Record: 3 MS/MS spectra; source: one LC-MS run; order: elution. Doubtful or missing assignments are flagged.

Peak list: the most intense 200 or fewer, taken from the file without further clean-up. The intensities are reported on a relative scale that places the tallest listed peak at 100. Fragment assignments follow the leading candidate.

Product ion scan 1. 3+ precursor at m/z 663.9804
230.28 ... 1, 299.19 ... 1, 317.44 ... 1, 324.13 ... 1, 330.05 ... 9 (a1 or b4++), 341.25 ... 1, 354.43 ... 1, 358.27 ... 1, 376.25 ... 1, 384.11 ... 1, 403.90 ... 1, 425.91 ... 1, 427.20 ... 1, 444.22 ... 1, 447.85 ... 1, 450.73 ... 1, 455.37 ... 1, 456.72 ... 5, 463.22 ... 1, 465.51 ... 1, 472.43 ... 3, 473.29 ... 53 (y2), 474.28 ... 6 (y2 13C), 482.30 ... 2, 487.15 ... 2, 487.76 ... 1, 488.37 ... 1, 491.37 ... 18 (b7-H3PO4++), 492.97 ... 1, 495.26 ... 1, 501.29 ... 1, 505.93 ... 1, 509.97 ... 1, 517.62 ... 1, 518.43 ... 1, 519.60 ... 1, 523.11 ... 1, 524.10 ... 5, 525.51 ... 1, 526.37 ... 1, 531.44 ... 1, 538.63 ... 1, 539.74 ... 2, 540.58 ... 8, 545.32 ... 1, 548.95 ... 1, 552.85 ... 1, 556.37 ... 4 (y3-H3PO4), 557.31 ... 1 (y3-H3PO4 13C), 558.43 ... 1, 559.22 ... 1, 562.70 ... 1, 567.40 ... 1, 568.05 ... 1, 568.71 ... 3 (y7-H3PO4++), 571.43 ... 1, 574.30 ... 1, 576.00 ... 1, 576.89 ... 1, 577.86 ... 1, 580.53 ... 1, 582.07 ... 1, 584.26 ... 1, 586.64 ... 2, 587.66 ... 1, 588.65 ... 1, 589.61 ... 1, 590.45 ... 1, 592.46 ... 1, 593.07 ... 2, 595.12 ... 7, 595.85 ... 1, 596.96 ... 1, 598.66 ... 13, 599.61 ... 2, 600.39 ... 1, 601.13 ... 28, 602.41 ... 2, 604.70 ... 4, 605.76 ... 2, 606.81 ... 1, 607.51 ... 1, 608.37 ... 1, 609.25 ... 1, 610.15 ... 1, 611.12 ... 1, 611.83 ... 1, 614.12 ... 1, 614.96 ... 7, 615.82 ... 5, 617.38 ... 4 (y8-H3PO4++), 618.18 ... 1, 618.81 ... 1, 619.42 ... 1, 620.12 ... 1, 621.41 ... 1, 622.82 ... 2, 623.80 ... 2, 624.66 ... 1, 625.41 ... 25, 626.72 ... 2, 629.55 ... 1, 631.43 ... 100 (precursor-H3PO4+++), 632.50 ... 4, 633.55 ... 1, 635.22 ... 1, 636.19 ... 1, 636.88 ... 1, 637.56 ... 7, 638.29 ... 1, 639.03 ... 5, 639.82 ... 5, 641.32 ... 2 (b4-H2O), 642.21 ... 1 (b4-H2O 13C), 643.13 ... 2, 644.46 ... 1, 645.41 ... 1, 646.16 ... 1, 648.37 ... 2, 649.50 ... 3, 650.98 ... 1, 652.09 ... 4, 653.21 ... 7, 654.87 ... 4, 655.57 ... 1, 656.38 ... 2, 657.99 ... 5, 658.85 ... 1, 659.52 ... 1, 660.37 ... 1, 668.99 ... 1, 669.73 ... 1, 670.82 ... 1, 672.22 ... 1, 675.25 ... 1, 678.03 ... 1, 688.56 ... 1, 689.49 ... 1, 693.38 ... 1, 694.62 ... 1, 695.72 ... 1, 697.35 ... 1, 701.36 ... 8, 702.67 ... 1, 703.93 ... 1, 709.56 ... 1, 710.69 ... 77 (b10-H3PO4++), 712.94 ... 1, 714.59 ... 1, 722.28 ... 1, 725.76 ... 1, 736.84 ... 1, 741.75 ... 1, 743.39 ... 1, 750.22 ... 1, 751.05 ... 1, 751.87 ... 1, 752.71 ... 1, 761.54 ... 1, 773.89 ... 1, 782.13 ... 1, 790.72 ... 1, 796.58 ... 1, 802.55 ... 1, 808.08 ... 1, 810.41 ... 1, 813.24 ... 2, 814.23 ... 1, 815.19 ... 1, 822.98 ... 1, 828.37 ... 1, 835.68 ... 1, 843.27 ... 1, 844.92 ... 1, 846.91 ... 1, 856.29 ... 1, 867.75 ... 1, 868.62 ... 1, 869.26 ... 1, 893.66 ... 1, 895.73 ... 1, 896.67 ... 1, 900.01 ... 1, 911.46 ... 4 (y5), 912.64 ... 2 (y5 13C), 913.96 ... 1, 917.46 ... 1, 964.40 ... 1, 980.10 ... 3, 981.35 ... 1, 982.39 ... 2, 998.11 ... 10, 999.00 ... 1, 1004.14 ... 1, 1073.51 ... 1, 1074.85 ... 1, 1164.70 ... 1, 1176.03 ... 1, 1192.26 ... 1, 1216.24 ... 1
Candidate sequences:
- [TMT6plex]-QEATPRS[Phospho]PC[Carbamidomethyl]T[Phospho]PK[TMT6plex] (90%)
- [TMT6plex]-QEAT[Phospho]PRSPC[Carbamidomethyl]T[Phospho]PK[TMT6plex] (5%)
The fragments leave the site open.
Organism: Mus musculus; Residues the ladder does not order: Q1-S7, P8-T10, P11-K12

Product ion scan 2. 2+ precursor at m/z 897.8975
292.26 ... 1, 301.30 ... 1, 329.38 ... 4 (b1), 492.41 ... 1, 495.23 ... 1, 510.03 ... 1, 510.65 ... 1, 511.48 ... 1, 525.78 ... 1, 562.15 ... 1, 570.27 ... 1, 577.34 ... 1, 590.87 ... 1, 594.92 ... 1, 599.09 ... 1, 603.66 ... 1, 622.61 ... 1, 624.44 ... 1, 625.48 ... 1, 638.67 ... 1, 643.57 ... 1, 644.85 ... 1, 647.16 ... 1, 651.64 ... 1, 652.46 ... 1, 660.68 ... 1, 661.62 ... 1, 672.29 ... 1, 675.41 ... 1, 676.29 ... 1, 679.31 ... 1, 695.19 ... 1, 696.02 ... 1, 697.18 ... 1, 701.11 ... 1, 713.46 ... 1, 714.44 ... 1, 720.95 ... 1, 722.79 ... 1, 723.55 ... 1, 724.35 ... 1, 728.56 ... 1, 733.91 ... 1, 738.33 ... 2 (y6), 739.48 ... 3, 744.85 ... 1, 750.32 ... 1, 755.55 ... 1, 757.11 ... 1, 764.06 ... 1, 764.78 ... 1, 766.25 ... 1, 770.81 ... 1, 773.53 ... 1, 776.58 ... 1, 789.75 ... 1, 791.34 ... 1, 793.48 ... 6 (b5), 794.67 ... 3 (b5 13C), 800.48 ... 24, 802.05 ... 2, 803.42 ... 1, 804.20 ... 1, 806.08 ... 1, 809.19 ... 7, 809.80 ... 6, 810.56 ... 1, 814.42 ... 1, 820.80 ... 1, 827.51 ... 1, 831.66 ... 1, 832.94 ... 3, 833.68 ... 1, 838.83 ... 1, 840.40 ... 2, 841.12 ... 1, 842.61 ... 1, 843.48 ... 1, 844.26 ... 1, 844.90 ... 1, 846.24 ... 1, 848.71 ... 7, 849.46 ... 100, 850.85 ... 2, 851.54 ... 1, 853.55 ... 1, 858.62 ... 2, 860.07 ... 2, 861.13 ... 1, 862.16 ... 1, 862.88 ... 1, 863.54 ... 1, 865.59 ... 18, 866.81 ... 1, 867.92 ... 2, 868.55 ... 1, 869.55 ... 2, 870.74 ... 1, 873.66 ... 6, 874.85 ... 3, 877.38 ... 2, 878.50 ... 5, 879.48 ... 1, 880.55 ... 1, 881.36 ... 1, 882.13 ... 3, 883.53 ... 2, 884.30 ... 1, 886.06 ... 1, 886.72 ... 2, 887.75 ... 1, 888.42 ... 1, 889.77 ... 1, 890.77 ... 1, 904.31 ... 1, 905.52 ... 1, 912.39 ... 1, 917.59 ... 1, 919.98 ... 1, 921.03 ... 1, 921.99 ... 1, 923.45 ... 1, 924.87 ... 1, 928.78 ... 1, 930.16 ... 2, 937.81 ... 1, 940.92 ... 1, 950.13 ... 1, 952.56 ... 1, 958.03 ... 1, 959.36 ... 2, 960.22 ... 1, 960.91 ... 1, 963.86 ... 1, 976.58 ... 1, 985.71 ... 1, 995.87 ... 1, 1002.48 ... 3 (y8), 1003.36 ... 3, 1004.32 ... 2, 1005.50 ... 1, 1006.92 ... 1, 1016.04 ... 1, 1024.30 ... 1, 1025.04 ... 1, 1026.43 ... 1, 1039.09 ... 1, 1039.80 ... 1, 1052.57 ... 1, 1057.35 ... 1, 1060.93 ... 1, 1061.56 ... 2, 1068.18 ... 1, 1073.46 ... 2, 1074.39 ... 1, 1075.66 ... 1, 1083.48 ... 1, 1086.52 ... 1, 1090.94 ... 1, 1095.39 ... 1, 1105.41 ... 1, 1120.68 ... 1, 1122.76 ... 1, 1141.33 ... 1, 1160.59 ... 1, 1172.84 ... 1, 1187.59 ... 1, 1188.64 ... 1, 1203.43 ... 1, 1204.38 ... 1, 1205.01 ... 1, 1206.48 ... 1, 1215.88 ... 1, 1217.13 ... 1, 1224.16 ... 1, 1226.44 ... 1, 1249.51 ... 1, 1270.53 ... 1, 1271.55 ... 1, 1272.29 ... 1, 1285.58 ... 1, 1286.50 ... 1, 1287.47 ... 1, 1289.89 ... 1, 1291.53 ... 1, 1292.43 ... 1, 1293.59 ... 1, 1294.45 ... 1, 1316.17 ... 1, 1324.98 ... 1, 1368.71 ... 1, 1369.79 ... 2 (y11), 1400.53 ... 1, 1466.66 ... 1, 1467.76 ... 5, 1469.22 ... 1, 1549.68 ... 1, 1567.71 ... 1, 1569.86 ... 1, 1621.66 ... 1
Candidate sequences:
- [TMT6plex]-VPS[Phospho]EAPS[Phospho]PMPTHR (80%)
- [TMT6plex]-VPS[Phospho]EAPSPMPT[Phospho]HR (10%)
The fragments leave the site open.
Organism: Mus musculus

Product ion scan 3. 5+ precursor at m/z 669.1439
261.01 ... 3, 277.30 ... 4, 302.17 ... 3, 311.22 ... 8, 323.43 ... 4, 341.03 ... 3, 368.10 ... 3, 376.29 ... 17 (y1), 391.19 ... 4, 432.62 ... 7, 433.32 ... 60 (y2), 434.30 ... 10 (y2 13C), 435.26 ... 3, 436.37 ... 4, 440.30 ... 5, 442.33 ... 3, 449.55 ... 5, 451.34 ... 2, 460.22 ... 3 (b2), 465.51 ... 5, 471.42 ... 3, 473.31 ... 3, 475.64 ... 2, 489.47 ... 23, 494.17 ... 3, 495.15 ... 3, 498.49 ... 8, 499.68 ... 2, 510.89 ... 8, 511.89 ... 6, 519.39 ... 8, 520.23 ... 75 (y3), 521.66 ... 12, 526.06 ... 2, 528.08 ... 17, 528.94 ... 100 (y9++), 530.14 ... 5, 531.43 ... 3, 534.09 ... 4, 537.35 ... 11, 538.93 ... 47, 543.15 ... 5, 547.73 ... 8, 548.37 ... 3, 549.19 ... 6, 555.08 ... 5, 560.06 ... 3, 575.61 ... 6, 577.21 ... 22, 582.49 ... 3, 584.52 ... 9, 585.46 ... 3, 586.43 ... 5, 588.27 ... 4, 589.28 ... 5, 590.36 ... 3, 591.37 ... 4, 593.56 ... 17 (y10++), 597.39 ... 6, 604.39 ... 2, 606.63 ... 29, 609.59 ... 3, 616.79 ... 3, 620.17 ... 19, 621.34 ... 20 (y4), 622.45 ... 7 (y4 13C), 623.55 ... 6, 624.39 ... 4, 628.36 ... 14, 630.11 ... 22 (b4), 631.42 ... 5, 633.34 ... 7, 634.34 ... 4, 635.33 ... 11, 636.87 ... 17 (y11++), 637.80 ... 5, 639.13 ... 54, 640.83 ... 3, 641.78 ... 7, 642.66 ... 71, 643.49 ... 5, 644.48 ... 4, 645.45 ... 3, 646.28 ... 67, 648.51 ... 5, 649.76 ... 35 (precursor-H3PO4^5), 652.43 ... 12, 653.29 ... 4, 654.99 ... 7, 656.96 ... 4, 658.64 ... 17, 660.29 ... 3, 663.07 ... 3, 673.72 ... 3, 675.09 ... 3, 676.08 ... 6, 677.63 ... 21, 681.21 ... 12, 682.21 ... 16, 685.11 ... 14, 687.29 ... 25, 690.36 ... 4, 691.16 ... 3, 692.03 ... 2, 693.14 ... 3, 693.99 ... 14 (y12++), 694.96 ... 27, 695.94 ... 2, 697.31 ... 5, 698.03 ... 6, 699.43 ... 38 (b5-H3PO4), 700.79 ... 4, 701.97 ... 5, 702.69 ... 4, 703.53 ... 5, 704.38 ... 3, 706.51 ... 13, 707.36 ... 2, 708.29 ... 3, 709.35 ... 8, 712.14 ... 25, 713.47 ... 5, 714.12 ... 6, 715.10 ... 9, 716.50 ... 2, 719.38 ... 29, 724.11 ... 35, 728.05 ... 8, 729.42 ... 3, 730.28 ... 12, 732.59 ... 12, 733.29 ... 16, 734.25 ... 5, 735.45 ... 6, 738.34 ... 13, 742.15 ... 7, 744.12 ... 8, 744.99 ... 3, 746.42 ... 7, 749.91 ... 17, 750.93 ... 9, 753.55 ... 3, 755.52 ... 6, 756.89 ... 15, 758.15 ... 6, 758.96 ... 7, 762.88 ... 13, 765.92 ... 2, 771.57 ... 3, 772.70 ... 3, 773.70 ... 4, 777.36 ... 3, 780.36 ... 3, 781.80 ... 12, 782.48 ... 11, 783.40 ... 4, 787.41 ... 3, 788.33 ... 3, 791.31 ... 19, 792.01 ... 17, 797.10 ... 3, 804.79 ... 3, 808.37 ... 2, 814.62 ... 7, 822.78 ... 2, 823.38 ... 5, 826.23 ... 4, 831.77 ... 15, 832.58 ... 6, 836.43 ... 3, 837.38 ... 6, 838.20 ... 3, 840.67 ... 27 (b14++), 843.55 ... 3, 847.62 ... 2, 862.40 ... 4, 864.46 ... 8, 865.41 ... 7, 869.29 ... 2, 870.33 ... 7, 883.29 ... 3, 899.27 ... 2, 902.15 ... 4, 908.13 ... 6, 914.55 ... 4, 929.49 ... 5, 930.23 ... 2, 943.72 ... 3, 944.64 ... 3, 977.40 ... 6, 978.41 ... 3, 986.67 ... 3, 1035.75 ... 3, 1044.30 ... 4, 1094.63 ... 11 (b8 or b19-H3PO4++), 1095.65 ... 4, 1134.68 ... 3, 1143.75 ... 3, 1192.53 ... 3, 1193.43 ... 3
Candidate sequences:
- [TMT6plex]-TEAVS[Phospho]PTVSQLSAVFENSEPPGALTSGK[TMT6plex] (90%)
Organism: Mus musculus; Residues the ladder does not order: T1-E2, A3-V4, S5-V14, F15-E16, P20-L24

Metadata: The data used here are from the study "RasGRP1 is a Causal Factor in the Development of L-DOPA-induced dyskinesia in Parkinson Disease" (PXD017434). The sample under study is from Mus musculus. Recorded for this sample: material: striatum; treatment: L-DOPA; extract: phosphopeptide enrichment (Fe-NTA). The digest was prepared with trypsin. Precursors were fragmented using CID; instrument: Orbitrap Fusion. Fragment tolerance: 0.5 m/z.